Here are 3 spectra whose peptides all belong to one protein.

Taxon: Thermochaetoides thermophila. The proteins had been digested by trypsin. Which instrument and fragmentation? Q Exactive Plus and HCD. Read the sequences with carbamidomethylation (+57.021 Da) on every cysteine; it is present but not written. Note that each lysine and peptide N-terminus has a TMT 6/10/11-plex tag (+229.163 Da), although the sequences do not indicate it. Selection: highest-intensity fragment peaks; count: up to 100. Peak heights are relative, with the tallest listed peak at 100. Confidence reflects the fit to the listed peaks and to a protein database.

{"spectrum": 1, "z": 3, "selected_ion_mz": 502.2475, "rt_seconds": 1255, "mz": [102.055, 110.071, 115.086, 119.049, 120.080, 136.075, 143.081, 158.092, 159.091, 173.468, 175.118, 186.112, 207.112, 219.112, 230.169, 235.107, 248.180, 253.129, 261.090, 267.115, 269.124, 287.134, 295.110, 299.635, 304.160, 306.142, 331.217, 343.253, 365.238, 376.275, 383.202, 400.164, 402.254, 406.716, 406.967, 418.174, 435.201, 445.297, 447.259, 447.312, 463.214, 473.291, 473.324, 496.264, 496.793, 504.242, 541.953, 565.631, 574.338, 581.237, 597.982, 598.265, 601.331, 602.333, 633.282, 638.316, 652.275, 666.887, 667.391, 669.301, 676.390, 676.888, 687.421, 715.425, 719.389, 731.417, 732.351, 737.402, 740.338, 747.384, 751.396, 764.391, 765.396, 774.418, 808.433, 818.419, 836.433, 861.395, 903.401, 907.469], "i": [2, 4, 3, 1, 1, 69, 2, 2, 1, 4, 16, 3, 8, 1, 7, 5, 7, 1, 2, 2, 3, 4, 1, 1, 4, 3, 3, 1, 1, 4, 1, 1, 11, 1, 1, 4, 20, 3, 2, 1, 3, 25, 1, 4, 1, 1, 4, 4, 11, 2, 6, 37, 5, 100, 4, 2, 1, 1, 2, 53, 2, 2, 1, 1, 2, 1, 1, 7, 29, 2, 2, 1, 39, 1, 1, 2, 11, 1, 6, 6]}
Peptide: TAAEYAAYMER (secure, 99%)
Assigned peaks:
602.333 b4
136.075 immonium Y
669.301 y5
765.396 b5
598.265 y4
740.338 y6
473.291 b3
435.201 y3
175.118 y1
836.433 b6
574.338 a4
402.254 b2
207.112 int. YA-CO
737.402 a5
230.169 cleaved tag
903.401 y7
907.469 b7
235.107 int. YA
287.134 y2-NH3
304.160 y2
418.174 y3-NH3
445.297 a3
331.217 b1
306.142 int. YAA
115.086 int. AA-CO
267.115 int. YM-CO
102.055 immonium E
581.237 y4-NH3
158.092 y1-NH3
261.090 int. ME
747.384 b5-H2O
818.419 b6-H2O
143.081 int. AA
299.635 y4++
808.433 a6
652.275 y5-NH3
295.110 int. YM

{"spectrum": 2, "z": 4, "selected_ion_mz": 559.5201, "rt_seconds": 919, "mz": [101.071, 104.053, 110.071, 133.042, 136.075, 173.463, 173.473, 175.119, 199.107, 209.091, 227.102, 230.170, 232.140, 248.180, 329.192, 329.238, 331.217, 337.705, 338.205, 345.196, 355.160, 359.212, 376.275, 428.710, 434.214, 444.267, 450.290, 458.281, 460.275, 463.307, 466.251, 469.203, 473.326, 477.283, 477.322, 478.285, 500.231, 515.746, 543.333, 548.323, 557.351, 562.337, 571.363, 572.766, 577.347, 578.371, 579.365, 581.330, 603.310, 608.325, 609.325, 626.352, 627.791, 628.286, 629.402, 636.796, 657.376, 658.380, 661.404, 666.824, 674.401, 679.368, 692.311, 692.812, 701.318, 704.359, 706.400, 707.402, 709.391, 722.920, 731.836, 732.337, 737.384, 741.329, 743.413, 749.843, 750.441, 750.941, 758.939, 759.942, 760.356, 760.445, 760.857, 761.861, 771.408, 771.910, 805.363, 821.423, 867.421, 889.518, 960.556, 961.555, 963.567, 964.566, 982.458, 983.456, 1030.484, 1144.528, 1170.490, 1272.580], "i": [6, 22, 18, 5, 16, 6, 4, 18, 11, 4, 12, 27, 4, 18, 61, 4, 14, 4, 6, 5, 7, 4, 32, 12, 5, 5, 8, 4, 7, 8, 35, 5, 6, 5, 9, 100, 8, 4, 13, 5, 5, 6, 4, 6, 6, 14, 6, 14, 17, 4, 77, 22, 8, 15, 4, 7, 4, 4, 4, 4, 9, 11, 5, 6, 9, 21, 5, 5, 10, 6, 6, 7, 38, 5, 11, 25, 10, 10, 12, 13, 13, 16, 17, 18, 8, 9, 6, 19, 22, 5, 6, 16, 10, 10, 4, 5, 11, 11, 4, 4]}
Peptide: TFMQPEQNYYTHHPGR (secure, 99%)
Assigned peaks:
478.285 b2
609.325 b3
329.192 y3
737.384 b4
466.251 y4
230.170 cleaved tag
749.843 y12++
867.421 y7
104.053 immonium M
704.359 y6
175.119 y1
110.071 immonium H
603.310 y5
136.075 immonium Y
628.286 y10-NH3++
331.217 b1
581.330 a3
227.102 int. PE
1030.484 y8
199.107 int. PE-CO
1144.528 y9
709.391 a4
701.318 y11++
450.290 a2
500.231 y12+++
627.791 y10-H2O++
636.796 y10++
460.275 b2-H2O
355.160 int. QPE
101.071 immonium Q
572.766 y9++
805.363 y13-NH3++
692.812 y11-H2O++ isotope
692.311 y11-H2O++
434.214 y7++
741.329 y12-NH3++
469.203 int. PEQN
232.140 y2
1272.580 y10
515.746 y8++
209.091 int. PE-H2O

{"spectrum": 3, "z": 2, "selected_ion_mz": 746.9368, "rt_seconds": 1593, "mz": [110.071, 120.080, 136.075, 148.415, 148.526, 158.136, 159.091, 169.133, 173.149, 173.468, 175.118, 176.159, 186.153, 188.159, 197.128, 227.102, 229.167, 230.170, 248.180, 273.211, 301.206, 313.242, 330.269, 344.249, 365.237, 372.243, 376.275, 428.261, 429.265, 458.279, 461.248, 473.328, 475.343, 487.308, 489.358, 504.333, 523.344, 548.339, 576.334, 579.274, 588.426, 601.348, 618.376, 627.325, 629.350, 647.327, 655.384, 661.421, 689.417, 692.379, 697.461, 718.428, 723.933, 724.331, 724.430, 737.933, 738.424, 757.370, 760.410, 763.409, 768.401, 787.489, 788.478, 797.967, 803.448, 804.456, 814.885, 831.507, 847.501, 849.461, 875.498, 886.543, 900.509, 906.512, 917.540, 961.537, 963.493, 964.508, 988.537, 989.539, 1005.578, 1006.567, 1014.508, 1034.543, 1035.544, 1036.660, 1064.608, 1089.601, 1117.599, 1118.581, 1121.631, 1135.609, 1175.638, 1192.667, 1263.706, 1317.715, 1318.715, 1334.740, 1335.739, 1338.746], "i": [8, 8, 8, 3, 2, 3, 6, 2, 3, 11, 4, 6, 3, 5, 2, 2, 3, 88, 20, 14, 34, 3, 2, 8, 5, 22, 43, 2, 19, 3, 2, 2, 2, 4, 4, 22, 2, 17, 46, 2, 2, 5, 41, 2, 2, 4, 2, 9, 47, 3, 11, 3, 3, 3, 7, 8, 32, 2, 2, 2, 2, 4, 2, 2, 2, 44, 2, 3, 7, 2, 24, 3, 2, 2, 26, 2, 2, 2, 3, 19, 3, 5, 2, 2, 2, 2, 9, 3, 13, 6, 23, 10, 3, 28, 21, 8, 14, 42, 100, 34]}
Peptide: AAGFLWNQK (secure, 99%)
Assigned peaks:
230.170 cleaved tag
689.417 b5
576.334 b4
804.456 y4
376.275 y1
618.376 y3
301.206 b1
738.424 p-NH3++
1192.667 y8
917.540 y5
875.498 b6
1121.631 y7
504.333 y2
372.243 b2
429.265 b3
989.539 b7
548.339 a4
273.211 a1
1117.599 b8
661.421 a5
1064.608 y6
737.933 p-H2O++
120.080 immonium F
344.249 a2
847.501 a6
159.091 immonium W
601.348 y3-NH3
487.308 y2-NH3
1089.601 a8
1175.638 y8-NH3
900.509 y5-NH3

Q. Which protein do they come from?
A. Uncharacterized protein (CTHT_0019620, G0S346, Chaetomium thermophilum).

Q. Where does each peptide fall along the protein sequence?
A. AAGFLWNQK (27-35), TFMQPEQNYYTHHPGR (68-83), TAAEYAAYMER (302-312).

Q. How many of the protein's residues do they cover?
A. 36 of 569 residues; coverage 6%.